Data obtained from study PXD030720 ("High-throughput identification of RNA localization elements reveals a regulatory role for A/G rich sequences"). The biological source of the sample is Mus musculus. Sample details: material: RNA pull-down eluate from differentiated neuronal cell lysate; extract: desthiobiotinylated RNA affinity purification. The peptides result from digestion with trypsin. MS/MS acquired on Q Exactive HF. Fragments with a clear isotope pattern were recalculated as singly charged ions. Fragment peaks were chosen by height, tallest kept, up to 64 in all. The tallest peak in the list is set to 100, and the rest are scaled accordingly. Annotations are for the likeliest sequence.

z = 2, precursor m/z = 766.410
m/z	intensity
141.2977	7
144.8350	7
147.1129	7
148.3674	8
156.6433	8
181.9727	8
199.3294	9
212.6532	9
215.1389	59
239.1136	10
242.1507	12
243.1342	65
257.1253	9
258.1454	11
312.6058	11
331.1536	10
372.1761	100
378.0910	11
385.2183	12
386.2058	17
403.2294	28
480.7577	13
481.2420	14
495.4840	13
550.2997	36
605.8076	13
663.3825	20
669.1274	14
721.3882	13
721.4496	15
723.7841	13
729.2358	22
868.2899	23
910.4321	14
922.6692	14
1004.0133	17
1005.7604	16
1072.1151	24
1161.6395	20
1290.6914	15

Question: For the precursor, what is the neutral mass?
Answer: It comes to 1530.805 Da, via (m/z − 1.00728) × 2.

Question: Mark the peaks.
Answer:
147.1129 y1+ +K
403.2294 y3+ +QQ
550.2997 y4+ +F
663.3825 y5+ +I
243.1342 b2+ +LE
372.1761 b3+ +E
258.1454 y2-NH3+
385.2183 y3-H2O+
386.2058 y3-NH3+
215.1389 a2+
242.1507 IQ internal
257.1253 QQ internal

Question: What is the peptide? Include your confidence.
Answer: LEEIQQQIFQQK, probability 0.99

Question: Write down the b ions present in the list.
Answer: b2 and b3.